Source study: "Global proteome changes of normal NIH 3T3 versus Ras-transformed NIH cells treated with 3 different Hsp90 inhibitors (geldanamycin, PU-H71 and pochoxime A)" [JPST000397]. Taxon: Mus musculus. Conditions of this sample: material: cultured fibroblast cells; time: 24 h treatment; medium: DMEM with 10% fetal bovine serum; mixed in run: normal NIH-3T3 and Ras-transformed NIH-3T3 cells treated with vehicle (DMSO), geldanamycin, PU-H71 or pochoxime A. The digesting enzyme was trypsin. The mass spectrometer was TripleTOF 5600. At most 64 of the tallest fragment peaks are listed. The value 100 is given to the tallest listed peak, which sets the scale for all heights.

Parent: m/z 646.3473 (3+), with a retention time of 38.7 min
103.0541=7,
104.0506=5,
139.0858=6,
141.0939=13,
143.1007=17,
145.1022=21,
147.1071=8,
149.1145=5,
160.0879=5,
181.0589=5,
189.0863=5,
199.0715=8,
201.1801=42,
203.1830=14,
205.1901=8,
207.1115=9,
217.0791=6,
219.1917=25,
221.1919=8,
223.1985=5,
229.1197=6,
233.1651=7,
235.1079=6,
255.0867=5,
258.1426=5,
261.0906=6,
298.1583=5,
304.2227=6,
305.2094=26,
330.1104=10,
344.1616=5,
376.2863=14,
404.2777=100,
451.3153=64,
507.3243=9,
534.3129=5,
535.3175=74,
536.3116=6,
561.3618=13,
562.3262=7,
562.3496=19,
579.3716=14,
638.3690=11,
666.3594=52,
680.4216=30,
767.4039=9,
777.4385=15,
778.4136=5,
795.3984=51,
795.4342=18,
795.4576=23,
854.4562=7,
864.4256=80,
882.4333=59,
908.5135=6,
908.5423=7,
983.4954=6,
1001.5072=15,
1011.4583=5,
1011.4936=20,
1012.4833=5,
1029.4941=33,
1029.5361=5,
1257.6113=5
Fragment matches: 404.28: b1, 864.43: b5-H2O, 535.32: b2, 451.32: y1, 882.43: b5, 666.36: b3, 795.40: b4, 1029.49: b6, 680.42: y3, 305.21: cleaved tag, 795.46: y4, 1011.49: b6-H2O, 562.35: y2-NH3, 777.44: y4-H2O, 1001.51: a6, 376.29: a1, 579.37: y2, 561.36: y2-H2O, 638.37: a3, 767.40: a4, 507.32: a2, 207.11: int SF-CO, 199.07: int ES-H2O, 908.54: y5, 261.09: int ME, 217.08: int ES, 235.11: int SF, 104.05: imm M, 189.09: int ES-CO, 778.41: y4-NH3, 1257.61: b8
Sequence: (+304.21)-VMMESFIDTQK(+304.21)
Est. probability: 99%
Other possibilities: none
Precursor error: -3.0 ppm | Backbone bonds with an ion: 10 of 10 | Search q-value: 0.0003 | Species: Mus musculus | Neutral mass: 1936.020 Da | Residues the ladder does not order: none